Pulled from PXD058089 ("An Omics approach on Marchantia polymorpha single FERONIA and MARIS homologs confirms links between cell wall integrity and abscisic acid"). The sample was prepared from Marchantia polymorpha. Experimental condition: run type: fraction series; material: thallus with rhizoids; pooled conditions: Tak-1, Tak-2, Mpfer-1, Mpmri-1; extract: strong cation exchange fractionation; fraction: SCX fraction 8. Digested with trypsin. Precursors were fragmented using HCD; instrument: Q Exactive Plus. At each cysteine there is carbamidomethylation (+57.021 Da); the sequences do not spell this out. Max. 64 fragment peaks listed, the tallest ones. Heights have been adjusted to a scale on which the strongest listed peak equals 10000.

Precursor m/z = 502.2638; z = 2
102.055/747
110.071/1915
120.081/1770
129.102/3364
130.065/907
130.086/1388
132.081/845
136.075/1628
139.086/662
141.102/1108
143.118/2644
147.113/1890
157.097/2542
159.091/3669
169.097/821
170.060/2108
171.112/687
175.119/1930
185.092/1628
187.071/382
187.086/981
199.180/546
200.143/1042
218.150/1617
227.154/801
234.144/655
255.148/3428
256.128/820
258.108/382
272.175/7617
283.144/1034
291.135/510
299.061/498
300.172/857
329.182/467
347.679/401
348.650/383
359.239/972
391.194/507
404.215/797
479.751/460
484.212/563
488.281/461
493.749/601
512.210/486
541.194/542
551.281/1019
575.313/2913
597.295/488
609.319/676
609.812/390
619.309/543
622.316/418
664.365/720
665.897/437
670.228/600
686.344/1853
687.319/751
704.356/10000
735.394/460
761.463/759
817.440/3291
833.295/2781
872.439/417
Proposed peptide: WIESEALR
Certainty: very high
Elemental formula: C45H70N12O14; Monoisotopic mass: 1002.5134 Da; Error: -0.4 ppm; Explained intensity: 39%; Protein: Endoglucanase (AXG93_3911s1370, A0A176W4R4); Protein's organism: Marchantia polymorpha; Measured neutral mass: 1002.513 Da; Order not shown by the fragments: A6-L7
Identified fragments: 102.055 immonium E | 159.091 immonium W | 175.119 y1 | 272.175 a2 | 300.172 b2 | 359.239 y3 | 488.281 y4 | 493.749 precursor-NH3++ | 575.313 y5 | 686.344 y6-H2O | 704.356 y6 | 817.440 y7